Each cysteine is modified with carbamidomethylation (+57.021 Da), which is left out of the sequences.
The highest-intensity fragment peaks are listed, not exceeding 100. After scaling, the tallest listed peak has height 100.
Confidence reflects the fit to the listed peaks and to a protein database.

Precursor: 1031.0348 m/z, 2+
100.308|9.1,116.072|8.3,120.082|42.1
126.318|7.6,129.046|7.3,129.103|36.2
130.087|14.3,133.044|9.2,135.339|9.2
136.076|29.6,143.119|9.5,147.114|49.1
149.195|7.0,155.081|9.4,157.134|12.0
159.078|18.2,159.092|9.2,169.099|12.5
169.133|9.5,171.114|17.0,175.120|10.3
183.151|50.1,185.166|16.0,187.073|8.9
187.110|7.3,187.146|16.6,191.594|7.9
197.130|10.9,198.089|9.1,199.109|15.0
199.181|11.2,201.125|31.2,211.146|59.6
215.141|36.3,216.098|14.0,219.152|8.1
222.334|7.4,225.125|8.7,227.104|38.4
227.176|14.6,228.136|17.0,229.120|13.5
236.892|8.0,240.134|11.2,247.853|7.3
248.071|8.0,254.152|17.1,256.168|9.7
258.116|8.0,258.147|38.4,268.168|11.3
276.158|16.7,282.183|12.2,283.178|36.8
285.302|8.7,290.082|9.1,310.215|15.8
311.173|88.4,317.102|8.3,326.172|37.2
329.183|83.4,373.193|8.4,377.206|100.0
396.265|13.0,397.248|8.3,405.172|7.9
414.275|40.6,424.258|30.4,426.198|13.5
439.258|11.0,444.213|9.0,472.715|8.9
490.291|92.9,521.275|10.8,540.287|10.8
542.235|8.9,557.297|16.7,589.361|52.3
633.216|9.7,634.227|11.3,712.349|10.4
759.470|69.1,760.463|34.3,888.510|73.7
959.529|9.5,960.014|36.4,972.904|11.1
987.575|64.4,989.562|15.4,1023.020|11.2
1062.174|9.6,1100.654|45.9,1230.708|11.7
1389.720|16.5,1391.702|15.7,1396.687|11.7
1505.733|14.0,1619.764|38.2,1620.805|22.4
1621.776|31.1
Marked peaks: 147.114: y1 +K | 276.158: y2 +Q[+0.9840] | 377.206: y3 +T | 490.291: y4 +L | 589.361: y5 +V | 759.470: y7 +GL | 888.510: y8 +E | 987.575: y9 +V | 1100.654: y10 +L | 171.114: b2 +LG | 228.136: b3 +G | 329.183: b4 +T | 557.297: b6 +ID | 129.103: y1-H2O | 130.087: y1-NH3 | 258.147: y2-H2O | 311.173: b4-H2O | 424.258: b5-H2O | 143.119: a2 | 159.078: internal GT | 187.073: internal EG | 187.146: internal TI-CO | 197.130: internal TI-H2O | 198.089: internal GGT-H2O | 201.125: internal ID-CO | 215.141: internal TI | 216.098: internal GGT | 229.120: internal ID | 290.082: internal CE | 133.044: Imm-C(cam)
Sequences that fit:
1. LGGTIDDCELVEGLVLTQ[+0.9840]K (prob. 99%)
PTMs: deamidation on Q18
Intensity explained: 50%
Bond coverage: 13 of 18
Residues whose order the peaks leave open: L1-G2, I5-D6, D7-E9, G13-L14

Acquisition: The sample was prepared from Homo sapiens. Experimental condition: method: Q Exactive, LC-MS/MS. The protease here was trypsin. Acquired with HCD fragmentation.